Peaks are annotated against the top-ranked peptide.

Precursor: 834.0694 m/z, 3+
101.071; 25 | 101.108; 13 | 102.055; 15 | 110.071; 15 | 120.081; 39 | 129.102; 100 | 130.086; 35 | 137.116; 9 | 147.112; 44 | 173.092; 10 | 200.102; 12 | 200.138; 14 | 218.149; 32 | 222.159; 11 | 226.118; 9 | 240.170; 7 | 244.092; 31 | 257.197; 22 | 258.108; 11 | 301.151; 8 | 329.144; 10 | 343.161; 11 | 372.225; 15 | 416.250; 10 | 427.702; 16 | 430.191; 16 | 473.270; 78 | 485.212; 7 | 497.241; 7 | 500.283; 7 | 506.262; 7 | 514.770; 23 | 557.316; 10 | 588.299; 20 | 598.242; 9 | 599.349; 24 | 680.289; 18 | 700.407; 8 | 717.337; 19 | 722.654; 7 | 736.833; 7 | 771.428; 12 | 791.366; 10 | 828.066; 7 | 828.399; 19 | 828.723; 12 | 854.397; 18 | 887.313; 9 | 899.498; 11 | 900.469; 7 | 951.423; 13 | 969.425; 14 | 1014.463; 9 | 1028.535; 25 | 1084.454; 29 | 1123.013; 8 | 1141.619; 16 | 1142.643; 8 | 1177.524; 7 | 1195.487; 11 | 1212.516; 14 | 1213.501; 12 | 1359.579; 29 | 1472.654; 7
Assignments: 147.112 = y1+ +K | 218.149 = y2+ +A | 416.250 = y4+ +PT | 473.270 = y5+ +G | 588.299 = y6+ +D | 717.337 = y7+ +E | 854.397 = y8+ +H | 427.702 = y8++ | 969.425 = y9+ +N(deam) | 485.212 = y9++ | 1084.454 = y10+ +D | 1212.516 = y11+ +Q | 1359.579 = y12+ +F | 680.289 = y12++ | 1472.654 = y13+ +I | 736.833 = y13++ | 951.423 = y17++ | 791.366 = y21+++ | 257.197 = b2+ +KK | 129.102 = b2++ | 372.225 = b3+ +D | 500.283 = b4+ +Q | 599.349 = b5+ +V | 771.428 = b7+ +TA | 899.498 = b8+ +Q | 1028.535 = b9+ +E | 514.770 = b9++ | 1141.619 = b10+ +I | 1014.463 = b17++ | 130.086 = y1-NH3+ | 200.138 = y2-H2O+ | 1195.487 = y11-NH3+ | 598.242 = y11-NH3++ | 240.170 = b2-NH3+ | 506.262 = b9-NH3++ | 101.108 = a1+ | 828.066 = precursor-H2O+++ | 828.399 = precursor-NH3+++ | 173.092 = internal-TA | 200.102 = internal-AQ | 244.092 = internal-DQ | 258.108 = internal-QE | 301.151 = internal-TAQ | 329.144 = internal-AQE | 343.161 = internal-DQV | 430.191 = internal-TAQE | 101.071 = Q immonium | 102.055 = E immonium | 110.071 = H immonium | 120.081 = F immonium
Call: KKDQVTAQEIFQDN(deam)HEDGPTAK
Match confidence: high
Elemental formula: C106H166N30O40
Calculated mass: 2499.1878 Da
Mass error: -0.6 ppm
Intensity explained: 89%
Bonds covered: 19 of 21

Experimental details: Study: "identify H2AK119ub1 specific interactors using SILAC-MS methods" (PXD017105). Organism: Homo sapiens. Experimental condition: strain: HEK293T; material: nuclear extract pull-down; extract: mononucleosome pull-down, in-gel digest; bait: H2AK119ub1 mononucleosome and unmodified H2A mononucleosome mixed. Proteins were cut into peptides with trypsin. How were the spectra acquired? On Q Exactive, using HCD.